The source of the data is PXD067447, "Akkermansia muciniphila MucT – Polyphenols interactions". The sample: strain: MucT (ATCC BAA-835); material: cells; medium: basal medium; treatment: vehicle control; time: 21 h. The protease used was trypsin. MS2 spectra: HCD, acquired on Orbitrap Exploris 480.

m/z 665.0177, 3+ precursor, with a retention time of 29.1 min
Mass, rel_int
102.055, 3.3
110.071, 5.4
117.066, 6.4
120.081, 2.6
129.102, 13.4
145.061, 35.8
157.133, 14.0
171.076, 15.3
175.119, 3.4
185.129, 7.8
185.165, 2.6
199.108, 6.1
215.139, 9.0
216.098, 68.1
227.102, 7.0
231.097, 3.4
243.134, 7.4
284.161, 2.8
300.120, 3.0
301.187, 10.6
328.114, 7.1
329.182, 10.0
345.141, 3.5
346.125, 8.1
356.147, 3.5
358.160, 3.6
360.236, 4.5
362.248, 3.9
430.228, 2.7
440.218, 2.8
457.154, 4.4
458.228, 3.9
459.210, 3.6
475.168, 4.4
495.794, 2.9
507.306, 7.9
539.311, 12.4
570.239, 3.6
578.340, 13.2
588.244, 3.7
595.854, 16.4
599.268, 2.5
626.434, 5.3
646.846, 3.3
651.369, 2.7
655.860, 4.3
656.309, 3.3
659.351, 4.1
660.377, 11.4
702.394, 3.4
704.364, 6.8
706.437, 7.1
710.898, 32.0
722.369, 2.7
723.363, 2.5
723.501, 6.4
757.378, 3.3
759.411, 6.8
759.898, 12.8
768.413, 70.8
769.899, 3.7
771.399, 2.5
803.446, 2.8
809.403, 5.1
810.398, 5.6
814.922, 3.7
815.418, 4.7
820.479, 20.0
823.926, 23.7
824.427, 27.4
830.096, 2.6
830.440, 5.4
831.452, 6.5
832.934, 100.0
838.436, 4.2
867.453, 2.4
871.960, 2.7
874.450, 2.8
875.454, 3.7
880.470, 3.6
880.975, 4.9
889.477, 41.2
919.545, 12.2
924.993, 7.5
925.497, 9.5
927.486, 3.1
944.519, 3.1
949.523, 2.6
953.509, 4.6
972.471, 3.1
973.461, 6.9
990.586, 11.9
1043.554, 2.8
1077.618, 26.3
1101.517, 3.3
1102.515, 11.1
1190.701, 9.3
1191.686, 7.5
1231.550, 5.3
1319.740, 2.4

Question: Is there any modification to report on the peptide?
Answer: No.

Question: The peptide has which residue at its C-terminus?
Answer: That is lysine (K).

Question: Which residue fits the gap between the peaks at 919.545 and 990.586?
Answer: gap=71.041; residue=alanine (A); residue mass=71.037

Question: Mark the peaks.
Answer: {"imm. E": 102.055, "a2": 117.066, "imm. F": 120.081, "y1-H2O": 129.102, "b2": 145.061, "int. AL-CO": 157.133, "int. AL": 185.129, "int. LE-CO": 215.139, "b3": 216.098, "int. TE": 231.097, "int. LE": 243.134, "a4": 301.187, "int. EDT-H2O": 328.114, "b4": 329.182, "int. EDT": 346.125, "int. LED": 358.160, "y3": 360.236, "a5": 430.228, "b5-H2O": 440.218, "b5": 458.228, "int. LEDT": 459.210, "int. EDTE": 475.168, "y9^2+": 495.794, "y4": 507.306, "y10^2+": 539.311, "y5": 578.340, "y11^2+": 595.854, "y12-H2O^2+": 651.369, "y12^2+": 660.377, "y6": 706.437, "y13^2+": 710.898, "y14-H2O^2+": 759.411, "y14-NH3^2+": 759.898, "y14^2+": 768.413, "y7-NH3": 803.446, "y7": 820.479, "y15-H2O^2+": 823.926, "y15-NH3^2+": 824.427, "y15^2+": 832.934, "y16-H2O^2+": 880.470, "y16-H2O^2+ isotope": 880.975, "y16^2+": 889.477, "y8": 919.545, "y17^2+": 924.993, "y17^2+ isotope": 925.497, "y18^2+": 953.509, "y9": 990.586, "y10": 1077.618, "y11": 1190.701, "y12": 1319.740}

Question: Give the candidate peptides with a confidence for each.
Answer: SGALEDTELSAVNKAFGRK (prob. 0.99)

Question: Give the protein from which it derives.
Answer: Verru_Chthon cassette protein A (Amuc_0172, B2ULX2), residues 1267 to 1285; it is shared, with other genes numbering 1.

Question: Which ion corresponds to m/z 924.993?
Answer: The signal at m/z 924.993 corresponds to y17^2+, namely the last 17 residues (ALEDTELSAVNKAFGRK), charge 2+.